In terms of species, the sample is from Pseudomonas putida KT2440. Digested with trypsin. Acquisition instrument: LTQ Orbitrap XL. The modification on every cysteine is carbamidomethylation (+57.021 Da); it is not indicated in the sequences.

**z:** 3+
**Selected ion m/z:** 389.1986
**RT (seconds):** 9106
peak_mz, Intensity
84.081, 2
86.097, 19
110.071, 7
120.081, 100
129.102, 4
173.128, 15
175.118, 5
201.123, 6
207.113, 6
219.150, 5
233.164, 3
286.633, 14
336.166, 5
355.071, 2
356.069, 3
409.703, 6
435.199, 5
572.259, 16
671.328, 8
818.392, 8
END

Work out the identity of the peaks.
86.097  imm. L/I
110.071  imm. H
120.081  imm. F
173.128  int(SL-CO)
175.118  y1
201.123  int(SL)
207.113  a2
286.633  y4++
336.166  y5++
409.703  y6++
435.199  y3
572.259  y4
671.328  y5
818.392  y6

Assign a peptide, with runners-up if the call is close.
FSLFVHMER (99%)

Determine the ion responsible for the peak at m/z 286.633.
The signal at m/z 286.633 corresponds to y4++, namely the last 4 residues (HMER), charge 2+.